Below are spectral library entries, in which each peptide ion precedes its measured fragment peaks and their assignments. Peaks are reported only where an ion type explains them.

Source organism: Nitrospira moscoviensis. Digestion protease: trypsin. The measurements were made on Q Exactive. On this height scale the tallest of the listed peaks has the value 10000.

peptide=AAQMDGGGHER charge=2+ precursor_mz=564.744
84.045[2539] (imm E-H2O)
101.071[10000] (imm Q)
104.053[573] (imm M)
110.071[1388] (imm H)
112.086[659] (imm R-NH3)
115.086[3804] (a2)
143.081[3533] (b2)
175.118[5264] (y1)
200.102[2260] (internal-AQ)
269.126[865] (y5-H2O(2+))
271.138[2390] (b3)
287.136[972] (y2-NH3)
306.644[1650] (y6(2+))
484.699[2036] (y9-H2O(2+))
555.256[847] (y5)
612.280[4863] (y6)
727.307[5254] (y7)
858.352[4800] (y8)
969.376[1178] (y9-NH3)
Match confidence: firm, 99%